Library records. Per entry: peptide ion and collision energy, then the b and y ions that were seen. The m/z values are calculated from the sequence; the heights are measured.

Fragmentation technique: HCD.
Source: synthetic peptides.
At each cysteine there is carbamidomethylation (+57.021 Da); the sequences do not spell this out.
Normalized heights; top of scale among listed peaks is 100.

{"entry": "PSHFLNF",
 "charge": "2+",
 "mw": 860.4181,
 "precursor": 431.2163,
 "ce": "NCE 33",
 "mass_to_charge": [166.086,235.113,280.129,291.655,322.151,348.677,469.219,582.303,696.346],
 "intensity": [100,14,17,6,59,8,88,35,14],
 "ion": ["y1","b4^2+","y2","b5^2+","b3","b6^2+","b4","b5","b6"]}

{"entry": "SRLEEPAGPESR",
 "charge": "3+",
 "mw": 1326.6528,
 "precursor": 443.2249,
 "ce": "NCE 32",
 "mass_to_charge": [175.119,244.140,244.627,262.151,273.138,308.158,356.685,357.182,357.224,391.194,392.203,420.714,469.241,486.267,488.246,545.268,615.310,616.305,713.358,783.400,840.421],
 "intensity": [7,8,28,25,8,4,10,12,5,20,4,1,2,27,34,81,100,60,11,7,7],
 "ion": ["y1","b2","y4^2+","y2","y5^2+","b5^2+","b6^2+","y7^2+","b3","y3","b7^2+","b8^2+","b9^2+","b4","y4","y5","b5","y6","y7","b7","b8"]}

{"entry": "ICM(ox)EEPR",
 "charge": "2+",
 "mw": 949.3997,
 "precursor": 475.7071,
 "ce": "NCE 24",
 "mass_to_charge": [175.119,272.172,274.122,401.214,419.165,421.157,530.257,550.200,677.292,679.243,837.323],
 "intensity": [3,40,36,6,100,2,19,4,76,7,48],
 "ion": ["y1","y2","b2","y3","y6^2+","b3","y4","b4","y5","b5","y6"]}

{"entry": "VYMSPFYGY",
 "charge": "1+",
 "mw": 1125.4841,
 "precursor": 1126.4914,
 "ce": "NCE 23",
 "mass_to_charge": [263.139,394.180,402.166,481.212,578.264,646.287,725.333,733.319,864.360,888.396,945.417,1027.423],
 "intensity": [2,2,5,6,3,100,16,30,10,39,15,2],
 "ion": ["b2","b3","y3","b4","b5","y5","b6","y6","y7","b7","b8","y8"]}

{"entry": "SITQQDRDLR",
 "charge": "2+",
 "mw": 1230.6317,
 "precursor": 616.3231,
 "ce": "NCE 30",
 "mass_to_charge": [175.119,201.123,288.203,302.171,403.230,516.265,559.331,673.315,944.443,1057.527],
 "intensity": [8,5,100,1,2,2,5,1,88,4],
 "ion": ["y1","b2","y2","b3","y3","y8^2+","y4","b6","b8","b9"]}

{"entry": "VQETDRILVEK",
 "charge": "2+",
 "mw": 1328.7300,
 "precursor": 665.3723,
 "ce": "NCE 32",
 "mass_to_charge": [147.113,228.134,276.155,357.177,365.180,375.224,421.722,478.264,487.287,488.308,551.809,615.838,729.353,757.493,842.437,872.520,955.521,973.568,1054.589,1102.610,1183.632,1230.669],
 "intensity": [63,60,55,13,5,32,15,6,5,10,4,56,16,23,20,7,66,36,87,100,61,12],
 "ion": ["y1","b2","y2","b3","b6^2+","y3","b7^2+","b8^2+","y8^2+","y4","y9^2+","y10^2+","b6","y6","b7","y7","b8","y8","b9","y9","b10","y10"]}

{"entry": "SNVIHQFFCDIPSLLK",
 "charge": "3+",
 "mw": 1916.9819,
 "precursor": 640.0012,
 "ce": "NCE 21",
 "mass_to_charge": [147.113,202.082,260.197,279.186,301.151,335.729,340.180,413.714,460.313,473.257,487.248,546.792,551.294,557.366,567.263,620.326,624.777,670.450,679.352,681.319,684.355,752.884,785.477,809.427,826.421,858.961,915.982,945.507,973.489,1092.576,1133.520,1239.644,1248.547,1361.631,1367.703],
 "intensity": [4,39,3,8,15,2,1,7,2,46,15,13,2,100,14,1,40,15,4,10,2,14,44,43,22,39,3,45,17,8,2,1,13,3,2],
 "ion": ["y1","b2","y2","y5^2+","b3","y6^2+","b6^2+","b7^2+","y4","y8^2+","b8^2+","y9^2+","b5","y5","b9^2+","y10^2+","b10^2+","y6","b6","b11^2+","y11^2+","y12^2+","y7","y13^2+","b7","y14^2+","y15^2+","y8","b8","y9","b9","y10","b10","b11","y11"]}

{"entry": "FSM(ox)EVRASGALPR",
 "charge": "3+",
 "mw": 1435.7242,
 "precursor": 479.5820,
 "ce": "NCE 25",
 "mass_to_charge": [235.108,272.172,382.143,383.681,385.256,414.246,419.200,456.293,462.716,463.780,511.186,513.314,528.301,600.346,601.819,645.335,671.383],
 "intensity": [13,2,2,3,2,9,2,2,2,18,2,6,32,2,74,100,2],
 "ion": ["b2","y2","b3","b6^2+","y3","y8^2+","b7^2+","y4","b8^2+","y9^2+","b4","y5","y10^2+","y6","y11^2+","y12^2+","y7"]}

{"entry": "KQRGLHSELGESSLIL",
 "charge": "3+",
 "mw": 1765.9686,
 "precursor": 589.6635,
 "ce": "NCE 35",
 "mass_to_charge": [132.102,245.186,360.717,404.233,468.754,525.296,553.807,583.367,618.328,661.844,705.360,720.426,761.902,818.444,936.501,1049.585],
 "intensity": [49,37,5,3,22,40,34,6,62,38,100,14,80,12,9,3],
 "ion": ["y1","y2","b6^2+","b7^2+","b8^2+","b9^2+","b10^2+","b5","b11^2+","b12^2+","b13^2+","b6","b14^2+","b15^2+","b8","b9"]}

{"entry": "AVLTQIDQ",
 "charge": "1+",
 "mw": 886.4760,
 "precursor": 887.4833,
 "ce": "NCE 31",
 "mass_to_charge": [147.076,171.113,262.103,284.197,375.187,385.245,503.246,513.303,604.294,626.387],
 "intensity": [38,81,40,100,27,71,19,77,13,34],
 "ion": ["y1","b2","y2","b3","y3","b4","y4","b5","y5","b6"]}